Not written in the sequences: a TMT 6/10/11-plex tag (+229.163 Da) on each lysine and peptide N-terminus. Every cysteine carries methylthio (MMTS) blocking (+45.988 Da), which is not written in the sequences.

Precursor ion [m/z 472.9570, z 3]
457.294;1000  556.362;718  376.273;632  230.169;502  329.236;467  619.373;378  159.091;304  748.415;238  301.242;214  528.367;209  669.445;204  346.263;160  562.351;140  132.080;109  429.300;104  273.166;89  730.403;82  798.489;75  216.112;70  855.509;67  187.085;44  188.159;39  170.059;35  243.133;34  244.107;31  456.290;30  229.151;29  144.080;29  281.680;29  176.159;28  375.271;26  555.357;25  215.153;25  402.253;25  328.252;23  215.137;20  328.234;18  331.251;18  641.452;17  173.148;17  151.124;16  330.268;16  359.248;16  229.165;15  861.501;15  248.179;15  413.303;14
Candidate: VQVLEGWK
How sure: secure, 99%
Modified residues: only the fixed ones | Calculated monoisotopic mass: 1415.8542 Da | Order taken from the database: none
Peak labels: 376.273: y1 | 562.351: y2 | 281.680: y2++ | 619.373: y3 | 748.415: y4 | 861.501: y5 | 329.236: b1 | 457.294: b2 | 556.362: b3 | 669.445: b4 | 798.489: b5 | 855.509: b6 | 359.248: y1-NH3 | 273.166: y2-NH3++ | 730.403: y4-H2O | 301.242: a1 | 429.300: a2 | 528.367: a3 | 641.452: a4 | 215.137: internal-LE-CO | 216.112: internal-GW-CO | 243.133: internal-LE | 244.107: internal-GW | 159.091: immonium W | 230.169: cleaved tag

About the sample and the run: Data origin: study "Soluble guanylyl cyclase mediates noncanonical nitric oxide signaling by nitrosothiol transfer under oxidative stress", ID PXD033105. Species in the dataset: Mus musculus and Rattus norvegicus. Proteins were proteolysed with trypsin. Measured on Q Exactive HF.